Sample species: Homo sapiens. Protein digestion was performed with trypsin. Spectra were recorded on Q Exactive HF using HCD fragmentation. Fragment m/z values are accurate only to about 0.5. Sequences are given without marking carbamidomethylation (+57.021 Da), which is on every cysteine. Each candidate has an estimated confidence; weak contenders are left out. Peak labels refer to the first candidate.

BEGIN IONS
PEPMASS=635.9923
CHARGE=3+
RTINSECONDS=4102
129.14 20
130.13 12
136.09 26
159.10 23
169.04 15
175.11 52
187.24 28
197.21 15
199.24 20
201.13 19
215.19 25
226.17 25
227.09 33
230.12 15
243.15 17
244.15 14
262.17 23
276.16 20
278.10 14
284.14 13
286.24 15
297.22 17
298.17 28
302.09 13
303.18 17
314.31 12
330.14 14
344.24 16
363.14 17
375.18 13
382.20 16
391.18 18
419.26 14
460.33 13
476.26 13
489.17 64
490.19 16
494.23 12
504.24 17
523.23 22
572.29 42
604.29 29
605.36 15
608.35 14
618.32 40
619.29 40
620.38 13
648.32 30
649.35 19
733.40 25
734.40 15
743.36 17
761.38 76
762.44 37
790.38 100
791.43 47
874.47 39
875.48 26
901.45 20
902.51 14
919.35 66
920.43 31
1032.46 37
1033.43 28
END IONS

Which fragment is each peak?
175.11	y1 +R
303.18	y2 +Q
489.17	y3 +W
604.29	y4 +D
790.38	y6 +GE
919.35	y7 +E
1032.46	y8 +L
648.32	b6
761.38	b7 +L
874.47	b8 +I
494.23	b9^2 +L
298.17	b3-NH3
743.36	b7-H2O
230.12	a2
733.40	y5 or a7
136.09	imm. Y
159.10	imm. W
490.19	y3+i
605.36	y4+i
762.44	b7+i
791.43	y6+i
875.48	b8+i
920.43	y7+i
1033.43	y8+i

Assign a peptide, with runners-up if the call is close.
* KEGYGLLILEGEDWQR (0.99)

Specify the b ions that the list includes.
b6, b7, b8 and b9.

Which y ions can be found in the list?
y1, y2, y3, y4, y6, y7 and y8.

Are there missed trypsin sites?
The count is 1, after K1.

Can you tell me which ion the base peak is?
The signal at m/z 790.38 corresponds to y6, namely the last 6 residues (GEDWQR), charge 1+.